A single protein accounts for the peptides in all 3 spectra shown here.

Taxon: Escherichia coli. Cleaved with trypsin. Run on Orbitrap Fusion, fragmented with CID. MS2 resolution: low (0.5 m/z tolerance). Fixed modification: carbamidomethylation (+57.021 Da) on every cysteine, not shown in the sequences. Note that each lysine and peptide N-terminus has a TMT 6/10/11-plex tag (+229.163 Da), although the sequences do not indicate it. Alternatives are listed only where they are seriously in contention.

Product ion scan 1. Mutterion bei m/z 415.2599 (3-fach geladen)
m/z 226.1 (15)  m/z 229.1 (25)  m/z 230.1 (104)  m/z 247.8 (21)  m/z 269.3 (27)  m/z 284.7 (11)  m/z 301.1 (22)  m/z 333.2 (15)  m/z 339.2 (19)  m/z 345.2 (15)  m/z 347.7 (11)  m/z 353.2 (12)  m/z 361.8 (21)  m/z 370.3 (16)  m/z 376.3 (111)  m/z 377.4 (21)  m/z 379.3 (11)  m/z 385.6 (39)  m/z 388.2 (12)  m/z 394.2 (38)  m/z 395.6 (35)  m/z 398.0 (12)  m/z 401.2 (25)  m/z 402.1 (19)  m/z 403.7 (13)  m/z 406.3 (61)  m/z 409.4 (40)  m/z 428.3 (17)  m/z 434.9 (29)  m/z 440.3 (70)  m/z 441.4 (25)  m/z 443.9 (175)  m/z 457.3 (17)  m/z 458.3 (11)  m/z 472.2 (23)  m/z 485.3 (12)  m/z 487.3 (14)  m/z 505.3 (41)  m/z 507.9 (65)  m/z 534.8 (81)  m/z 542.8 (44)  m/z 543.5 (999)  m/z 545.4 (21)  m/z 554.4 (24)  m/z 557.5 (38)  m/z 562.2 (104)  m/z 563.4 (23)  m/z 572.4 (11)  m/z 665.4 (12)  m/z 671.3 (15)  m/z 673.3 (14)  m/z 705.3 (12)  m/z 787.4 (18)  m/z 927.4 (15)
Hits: {"ARPQGEK": "99%"}
Ions assigned:
b(1)	301.1
y(1)	376.3
y(1) M+1	377.4
y(5)^2	394.2
b(6)^2	434.9
b(2)-17	440.3
b(2)-17 M+1	441.4
y(6)^2	472.2
y(2)	505.3
b(3)	554.4
y(3)	562.2
y(3) M+1	563.4

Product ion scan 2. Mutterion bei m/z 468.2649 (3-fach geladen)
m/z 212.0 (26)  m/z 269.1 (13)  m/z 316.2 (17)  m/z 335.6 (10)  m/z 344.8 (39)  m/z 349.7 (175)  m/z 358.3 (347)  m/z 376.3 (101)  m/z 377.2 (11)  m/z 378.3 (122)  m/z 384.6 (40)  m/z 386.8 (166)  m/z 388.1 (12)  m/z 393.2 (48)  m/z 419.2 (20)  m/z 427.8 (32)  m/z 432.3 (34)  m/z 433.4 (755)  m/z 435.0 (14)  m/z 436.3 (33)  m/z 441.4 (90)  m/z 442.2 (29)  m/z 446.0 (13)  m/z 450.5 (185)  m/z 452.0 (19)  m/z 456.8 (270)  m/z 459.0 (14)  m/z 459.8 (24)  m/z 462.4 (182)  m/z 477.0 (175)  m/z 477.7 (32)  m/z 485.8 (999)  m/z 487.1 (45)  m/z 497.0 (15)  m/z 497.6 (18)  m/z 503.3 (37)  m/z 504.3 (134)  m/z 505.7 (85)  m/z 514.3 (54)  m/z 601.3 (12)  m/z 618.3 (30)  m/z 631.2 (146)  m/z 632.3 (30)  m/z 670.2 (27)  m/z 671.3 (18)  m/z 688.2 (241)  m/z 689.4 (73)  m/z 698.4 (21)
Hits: {"ASDQGPNAGK": "99%"}
Ions assigned:
b(5)^2	344.8
y(5)^2	358.3
y(1)	376.3
y(1) M+1	377.2
y(6)^2	386.8
b(6)^2	393.2
y(2)	433.4
b(7)-18^2	441.4
b(7)^2	450.5
precursor-18^3	462.4
b(8)^2	485.8
b(3)	503.3
y(3)	504.3
b(9)^2	514.3
y(4)	618.3
b(4)	631.2
b(4) M+1	632.3
b(5)	688.2
b(5) M+1	689.4
y(5)-17	698.4

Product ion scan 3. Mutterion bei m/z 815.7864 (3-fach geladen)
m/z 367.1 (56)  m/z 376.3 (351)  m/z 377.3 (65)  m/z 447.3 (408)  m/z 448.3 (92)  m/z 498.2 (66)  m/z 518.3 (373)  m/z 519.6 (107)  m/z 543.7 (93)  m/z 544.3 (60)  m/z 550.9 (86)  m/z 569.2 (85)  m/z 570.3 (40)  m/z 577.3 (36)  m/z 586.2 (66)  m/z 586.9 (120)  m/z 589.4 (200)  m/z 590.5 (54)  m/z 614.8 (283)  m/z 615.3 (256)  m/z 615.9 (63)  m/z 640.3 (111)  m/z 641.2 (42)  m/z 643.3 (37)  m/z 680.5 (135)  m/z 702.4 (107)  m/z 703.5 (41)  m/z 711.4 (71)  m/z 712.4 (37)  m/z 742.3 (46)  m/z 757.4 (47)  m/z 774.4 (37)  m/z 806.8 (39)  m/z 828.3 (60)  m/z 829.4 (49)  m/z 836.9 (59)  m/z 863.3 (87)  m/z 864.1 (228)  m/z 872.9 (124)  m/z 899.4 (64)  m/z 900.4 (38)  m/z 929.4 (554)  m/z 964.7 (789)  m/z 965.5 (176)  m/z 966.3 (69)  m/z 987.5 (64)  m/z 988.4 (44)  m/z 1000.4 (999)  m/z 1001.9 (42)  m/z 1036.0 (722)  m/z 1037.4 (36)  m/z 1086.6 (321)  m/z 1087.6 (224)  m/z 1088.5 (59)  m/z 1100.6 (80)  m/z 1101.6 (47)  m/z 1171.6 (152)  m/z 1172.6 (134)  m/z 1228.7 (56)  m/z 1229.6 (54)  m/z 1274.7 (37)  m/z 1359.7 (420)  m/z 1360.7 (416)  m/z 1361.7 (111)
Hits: {"LVTDEAELAGMPESALAAAK": "99%"}
Ions assigned:
y(1)	376.3
y(1) M+1	377.3
y(2)	447.3
y(2) M+1	448.3
y(3)	518.3
y(9)^2	543.7
b(8)^2	550.9
y(4)	589.4
y(4) M+1	590.5
b(10)^2	614.8
b(11)^2	680.5
y(5)	702.4
y(5) M+1	703.5
b(14)^2	836.9
b(15)-18^2	863.3
b(15)^2	872.9
b(16)^2	929.4
b(17)^2	964.7
b(7)	987.5
b(7) M+1	988.4
b(18)^2	1000.4
b(19)^2	1036.0
y(9)	1086.6
y(9) M+1	1087.6
b(8)	1100.6
b(8) M+1	1101.6
b(9)	1171.6
b(9) M+1	1172.6
b(10)	1228.7
b(10) M+1	1229.6
y(11)	1274.7
b(11)	1359.7
b(11) M+1	1360.7

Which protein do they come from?
Oligopeptidase A (prlC, P27298).

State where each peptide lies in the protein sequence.
LVTDEAELAGMPESALAAAK (180-199), ASDQGPNAGK (243-252), ARPQGEK (305-311).

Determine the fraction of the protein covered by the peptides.
37 of 680 residues, which is 5%.